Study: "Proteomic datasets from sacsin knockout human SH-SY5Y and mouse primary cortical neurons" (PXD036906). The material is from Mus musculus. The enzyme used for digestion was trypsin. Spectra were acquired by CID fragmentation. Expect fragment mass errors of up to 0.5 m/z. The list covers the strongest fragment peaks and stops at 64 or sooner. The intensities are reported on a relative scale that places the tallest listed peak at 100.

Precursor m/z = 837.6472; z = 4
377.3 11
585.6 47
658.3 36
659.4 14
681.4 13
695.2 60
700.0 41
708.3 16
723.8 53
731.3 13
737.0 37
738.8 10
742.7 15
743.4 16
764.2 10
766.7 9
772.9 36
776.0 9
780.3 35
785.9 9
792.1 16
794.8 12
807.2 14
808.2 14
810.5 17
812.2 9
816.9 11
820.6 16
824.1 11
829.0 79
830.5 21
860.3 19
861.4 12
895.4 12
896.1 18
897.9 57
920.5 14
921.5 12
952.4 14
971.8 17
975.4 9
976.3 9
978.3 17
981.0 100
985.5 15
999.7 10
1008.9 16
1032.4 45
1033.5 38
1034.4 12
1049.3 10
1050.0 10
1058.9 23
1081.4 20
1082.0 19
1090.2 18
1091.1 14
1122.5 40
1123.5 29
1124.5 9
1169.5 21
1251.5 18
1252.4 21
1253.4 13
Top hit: (+229.16)-FW(+15.99)EVISDEHGIDPTGSYHGDSDLQLER (confidence 70%)
Measured neutral mass: 3346.560 Da
Matched peaks:
658.3: y5
659.4: y5 M+1
695.2: b9^2
700.0: y19^3
708.3: b3
723.8: b10^2
738.8: y13^2
772.9: b18^3
780.3: b11^2 or y14-18^2
807.2: b4
860.3: y7
861.4: y7 M+1
895.4: y16^2
920.5: b5
975.4: y8
1008.9: b16^2
1032.4: y9
1033.5: y9 M+1
1090.2: b17^2
1122.5: b7
1123.5: b7 M+1
1169.5: y10
1251.5: b8